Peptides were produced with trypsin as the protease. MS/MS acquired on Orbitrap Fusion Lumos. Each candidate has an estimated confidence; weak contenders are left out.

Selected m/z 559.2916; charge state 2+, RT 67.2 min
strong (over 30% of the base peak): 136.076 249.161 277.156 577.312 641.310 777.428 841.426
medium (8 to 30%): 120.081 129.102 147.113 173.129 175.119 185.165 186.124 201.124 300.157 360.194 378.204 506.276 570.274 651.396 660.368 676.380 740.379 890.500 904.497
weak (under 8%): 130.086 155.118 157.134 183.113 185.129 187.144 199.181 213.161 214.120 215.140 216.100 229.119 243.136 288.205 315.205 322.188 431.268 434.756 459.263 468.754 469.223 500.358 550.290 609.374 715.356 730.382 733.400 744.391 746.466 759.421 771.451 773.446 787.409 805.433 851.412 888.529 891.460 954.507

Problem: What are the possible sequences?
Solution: YLTVATM[Oxidation]FR (prob. 99%)

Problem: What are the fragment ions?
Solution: {"imm F": 120.081, "imm Y": 136.076, "internal TV-CO": 173.129, "y1": 175.119, "internal TV-H2O": 183.113, "internal LT-CO": 187.144, "internal TV": 201.124, "internal LT": 215.140, "a2": 249.161, "b2": 277.156, "y2": 322.188, "b3-H2O": 360.194, "b3": 378.204, "b4-H2O": 459.263, "y8-H2O 2+": 468.754, "y3": 469.223, "y4-CH4SO": 506.276, "p-H2O 2+": 550.290, "y4": 570.274, "y5-CH4SO": 577.312, "y5": 641.310, "y6-CH4SO": 676.380, "y6": 740.379, "y7-CH4SO": 777.428, "y7": 841.426, "y8": 954.507}

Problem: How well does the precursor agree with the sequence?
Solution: That is an error of +4.4 ppm, since the calculated m/z is 559.2892.